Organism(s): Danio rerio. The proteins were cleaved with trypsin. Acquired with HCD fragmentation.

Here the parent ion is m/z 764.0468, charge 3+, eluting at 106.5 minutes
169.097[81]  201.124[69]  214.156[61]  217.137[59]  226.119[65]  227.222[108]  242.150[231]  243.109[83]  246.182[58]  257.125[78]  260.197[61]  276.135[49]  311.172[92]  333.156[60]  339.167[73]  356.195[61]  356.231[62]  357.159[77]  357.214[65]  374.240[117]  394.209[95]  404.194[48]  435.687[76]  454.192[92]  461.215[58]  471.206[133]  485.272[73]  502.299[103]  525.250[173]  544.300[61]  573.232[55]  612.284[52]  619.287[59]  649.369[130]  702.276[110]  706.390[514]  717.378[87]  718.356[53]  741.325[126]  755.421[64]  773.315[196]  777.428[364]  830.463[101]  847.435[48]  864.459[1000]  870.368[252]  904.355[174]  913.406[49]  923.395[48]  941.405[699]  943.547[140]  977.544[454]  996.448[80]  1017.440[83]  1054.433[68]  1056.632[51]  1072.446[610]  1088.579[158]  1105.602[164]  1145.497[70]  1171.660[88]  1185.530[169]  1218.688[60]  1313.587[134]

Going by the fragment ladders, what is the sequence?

Precursor m/z 764.0468, charge 3+, neutral mass 2289.119 Da.

y fragments, read from the C-terminus, starting with one water and one proton (19.018):
y2 246.182: +227.164 = perhaps K + V (order unknown)
y3 374.240: +128.058 = Q
y4 502.299: +128.059 = Q
y5 649.369: +147.070 = F
y6 706.390: +57.021 = G
y7 777.428: +71.038 = A
y8 864.459: +87.031 = S
y9 977.544: +113.085 = L/I
y10 1105.602: +128.058 = Q
y11 1218.688: +113.086 = L/I
Spacing between the final y ion and MH+: 1071.44 = residues not identified by this step

b ions: N-terminus first, starting mass one proton (1.007):
b2 169.097: +168.090 = perhaps A + P (order unknown)
b? 394.209: +225.112 = perhaps P + Q (order unknown)
b? 525.250: +131.041 = M
b? 612.284: +87.034 = S
b? 741.325: +129.041 = E
b? 870.368: +129.043 = E
b? 941.405: +71.037 = A
b? 1072.446: +131.041 = M
b? 1185.530: +113.084 = L/I
b? 1313.587: +128.057 = Q

The steps fix {168.090}{225.112}MSEEAMLQLSAGFQQ{227.164}, where a mass stands for residues that they leave open. I and L are not distinguished.

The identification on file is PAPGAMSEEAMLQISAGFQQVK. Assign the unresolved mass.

168.090 = PA (calculated 168.090)
225.112 = PGA (calculated 225.111)
227.164 = VK (calculated 227.163)
Whole peptide: calculated 2289.113 Da, measured 2289.119.

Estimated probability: 99%
Fragment matches:
246.182 → y2
374.240 → y3
502.299 → y4
649.369 → y5
706.390 → y6
777.428 → y7
864.459 → y8
977.544 → y9
1105.602 → y10
1218.688 → y11
169.097 → b2
394.209 → b5
525.250 → b6
612.284 → b7
741.325 → b8
870.368 → b9
941.405 → b10
1072.446 → b11
1185.530 → b12
1313.587 → b13
356.231 → y3-H2O
357.214 → y3-NH3
485.272 → y4-NH3
847.435 → y8-NH3
1088.579 → y10-NH3
544.300 → y10-H2O++
923.395 → b10-H2O
1054.433 → b11-H2O
913.406 → a10
201.124 → internal IS
214.156 → internal LQ-CO
226.119 → internal APG
242.150 → internal LQ
257.125 → internal QQ
276.135 → internal FQ
333.156 → internal GFQ
356.195 → internal QQV
357.159 → internal PGAM
404.194 → internal FQQ
461.215 → internal GFQQ
573.232 → internal PGAMSE